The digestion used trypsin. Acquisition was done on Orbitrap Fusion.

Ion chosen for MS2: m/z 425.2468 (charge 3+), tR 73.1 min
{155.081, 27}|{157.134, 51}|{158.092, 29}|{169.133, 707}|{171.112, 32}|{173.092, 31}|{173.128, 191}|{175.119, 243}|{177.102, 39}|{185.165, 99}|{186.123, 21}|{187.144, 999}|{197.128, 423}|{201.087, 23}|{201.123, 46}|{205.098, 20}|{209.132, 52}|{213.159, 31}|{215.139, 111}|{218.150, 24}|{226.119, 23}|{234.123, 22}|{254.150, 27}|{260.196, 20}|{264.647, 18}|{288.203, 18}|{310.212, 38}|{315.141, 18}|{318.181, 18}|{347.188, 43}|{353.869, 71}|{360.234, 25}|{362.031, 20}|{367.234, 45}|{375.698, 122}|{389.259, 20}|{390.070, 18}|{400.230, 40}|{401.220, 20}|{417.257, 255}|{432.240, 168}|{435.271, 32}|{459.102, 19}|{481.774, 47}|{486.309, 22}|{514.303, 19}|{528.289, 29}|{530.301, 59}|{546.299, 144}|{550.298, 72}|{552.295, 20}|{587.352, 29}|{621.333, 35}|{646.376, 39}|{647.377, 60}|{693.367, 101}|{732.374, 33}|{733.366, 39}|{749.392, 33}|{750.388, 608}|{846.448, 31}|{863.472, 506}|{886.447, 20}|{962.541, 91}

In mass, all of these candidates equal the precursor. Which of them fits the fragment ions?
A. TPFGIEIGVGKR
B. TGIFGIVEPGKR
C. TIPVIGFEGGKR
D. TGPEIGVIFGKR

TIPVIGFEGGKR, listed as C. Ion types: b and y; matched: 2 for A, 2 for B, 15 for C and 2 for D.

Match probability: 99%
Assignments: y1 (175.119), y3 (360.234), y4 (417.257), y4(2+) (209.132), y5 (546.299), y6 (693.367), y6(2+) (347.188), y7 (750.388), y7(2+) (375.698), y8 (863.472), y8(2+) (432.240), y9 (962.541), y9(2+) (481.774), y10(2+) (530.301), y10(3+) (353.869), b2 (215.139), y1-NH3 (158.092), y4-NH3 (400.230), y5-H2O (528.289), y5-H2O(2+) (264.647), y7-H2O (732.374), y7-NH3 (733.366), y8-NH3 (846.448), b2-H2O (197.128), a2 (187.144), int IG (171.112), int GF-CO (177.102), int VI-CO (185.165), int GK (186.123), int GF (205.098), int VI (213.159), int IPV (310.212), int IGF (318.181), int PVIG (367.234), int PVIGF (514.303)